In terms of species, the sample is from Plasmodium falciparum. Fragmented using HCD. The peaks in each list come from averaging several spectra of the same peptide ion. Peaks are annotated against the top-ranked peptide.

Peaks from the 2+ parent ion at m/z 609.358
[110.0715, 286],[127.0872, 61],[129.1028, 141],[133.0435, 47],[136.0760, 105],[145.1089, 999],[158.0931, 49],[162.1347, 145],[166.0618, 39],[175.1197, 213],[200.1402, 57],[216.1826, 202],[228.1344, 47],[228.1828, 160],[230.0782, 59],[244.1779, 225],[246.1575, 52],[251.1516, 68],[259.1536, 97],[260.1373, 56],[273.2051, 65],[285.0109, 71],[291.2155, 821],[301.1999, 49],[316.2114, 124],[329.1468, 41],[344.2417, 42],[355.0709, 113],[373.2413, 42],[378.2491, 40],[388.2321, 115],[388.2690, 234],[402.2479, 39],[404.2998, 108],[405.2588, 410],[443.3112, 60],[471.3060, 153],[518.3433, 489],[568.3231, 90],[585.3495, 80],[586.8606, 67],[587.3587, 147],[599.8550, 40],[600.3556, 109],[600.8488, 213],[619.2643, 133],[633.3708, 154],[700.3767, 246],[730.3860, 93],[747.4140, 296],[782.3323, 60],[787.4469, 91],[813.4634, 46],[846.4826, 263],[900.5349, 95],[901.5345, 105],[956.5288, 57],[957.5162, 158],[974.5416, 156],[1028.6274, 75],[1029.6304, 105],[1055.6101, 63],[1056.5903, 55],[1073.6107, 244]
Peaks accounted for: y1 = 291.2155, y2 = 405.2588, y3 = 518.3433, y4 = 633.3708, y5 = 747.4140, y6 = 846.4826, y7 = 974.5416, b1 = 244.1779, b3 = 471.3060, b4 = 585.3495, b5 = 700.3767, b6 = 813.4634, y1-H2O = 273.2051, y2-NH3 = 388.2321, y5-NH3 = 730.3860, y7-H2O = 956.5288, y7-NH3 = 957.5162, b4-NH3 = 568.3231, a1 = 216.1826, a2 = 344.2417, a3 = 443.3112, p-H2O²⁺ = 600.3556, p-NH3²⁺ = 600.8488, internal QV-CO = 200.1402, internal QV = 228.1344, internal ND = 230.0782, internal VND = 329.1468, whole tag = 145.1089
What it could be:
  (itraq4)-VQVNDLNK(itraq4), probability 99%
Modifications: an iTRAQ 4-plex tag on the N-terminus and an iTRAQ 4-plex tag on K8
Chemical formula: C47[13C]6H92N14[15N]2O16
Monoisotopic mass: 1216.7019 Da